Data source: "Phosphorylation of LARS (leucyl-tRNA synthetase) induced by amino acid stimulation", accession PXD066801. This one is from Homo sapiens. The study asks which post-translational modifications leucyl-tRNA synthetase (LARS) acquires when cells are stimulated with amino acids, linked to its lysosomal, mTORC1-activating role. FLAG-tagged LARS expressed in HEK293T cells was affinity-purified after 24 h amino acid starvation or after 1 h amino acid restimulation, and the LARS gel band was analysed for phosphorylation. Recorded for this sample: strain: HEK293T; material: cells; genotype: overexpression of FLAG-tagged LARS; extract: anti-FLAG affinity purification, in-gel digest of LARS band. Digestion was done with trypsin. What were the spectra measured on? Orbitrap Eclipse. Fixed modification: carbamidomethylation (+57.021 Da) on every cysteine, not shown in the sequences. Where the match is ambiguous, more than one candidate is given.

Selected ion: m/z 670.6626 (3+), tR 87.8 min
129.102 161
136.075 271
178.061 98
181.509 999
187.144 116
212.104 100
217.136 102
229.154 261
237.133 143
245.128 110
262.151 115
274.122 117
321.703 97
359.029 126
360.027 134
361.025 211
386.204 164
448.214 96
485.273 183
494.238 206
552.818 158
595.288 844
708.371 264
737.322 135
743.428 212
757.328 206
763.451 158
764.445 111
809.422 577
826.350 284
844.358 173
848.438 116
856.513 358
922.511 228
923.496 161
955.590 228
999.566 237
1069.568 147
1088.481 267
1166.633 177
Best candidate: VHYENNSPFLTITSMTR (very high, 99%)
Modified residues: none | Formula: C88H136N24O28S | Share of listed intensity explained: 45% | Source protein: Dolichyl-diphosphooligosaccharide--protein glycosyltransferase subunit 1 (RPN1, P04843) | Measured neutral mass: 2008.966 Da | Stretches of unproven order: V1-H2, Y3-N6, S14-R17
What each peak is: 136.075 immonium Y | 217.136 int(PF-CO) | 237.133 b2 | 245.128 int(PF) | 494.238 y4 | 595.288 y5 | 708.371 y6 | 757.328 b6 | 809.422 y7 | 826.350 b7-H2O | 844.358 b7 | 922.511 y8 | 1069.568 y9 | 1088.481 b9 | 1166.633 y10
Probably mixed in: LGGSAVISLEGKPL [z=2] - 229.154 y2 | 386.204 b5 | 485.273 b6 | 743.428 y7 | 856.513 y8 | 955.590 y9